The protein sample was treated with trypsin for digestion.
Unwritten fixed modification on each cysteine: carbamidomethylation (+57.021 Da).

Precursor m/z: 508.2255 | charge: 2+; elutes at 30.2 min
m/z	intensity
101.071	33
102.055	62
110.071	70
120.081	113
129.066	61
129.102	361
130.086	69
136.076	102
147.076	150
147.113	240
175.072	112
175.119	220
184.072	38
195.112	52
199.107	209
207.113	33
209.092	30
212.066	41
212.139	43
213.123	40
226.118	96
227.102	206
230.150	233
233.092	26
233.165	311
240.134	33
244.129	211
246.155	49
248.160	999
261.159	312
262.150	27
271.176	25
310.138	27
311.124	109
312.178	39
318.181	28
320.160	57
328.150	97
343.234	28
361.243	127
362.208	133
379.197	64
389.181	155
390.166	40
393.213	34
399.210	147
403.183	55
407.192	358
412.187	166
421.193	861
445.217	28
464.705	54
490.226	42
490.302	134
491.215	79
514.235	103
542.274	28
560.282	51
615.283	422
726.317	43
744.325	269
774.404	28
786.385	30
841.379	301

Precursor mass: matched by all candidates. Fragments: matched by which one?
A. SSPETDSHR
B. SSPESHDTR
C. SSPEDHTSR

A fits best. Matched b and y ions per candidate: 10 for A, 7 for B and 8 for C.

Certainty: 0.99
Peaks accounted for: 421.193 [y7^2]; 615.283 [y5]; 841.379 [y7]; 744.325 [y6]; 175.119 [y1]; 244.129 [a3]; 412.187 [y7-18^2]; 147.076 [a2]; 399.210 [y3]; 175.072 [b2]; 514.235 [y4]; 328.150 [internal-PET]; 110.071 [Imm-H]; 102.055 [Imm-E]; 464.705 [y8^2]; 726.317 [y6-18]; 312.178 [y2]; 310.138 [internal-PET-18]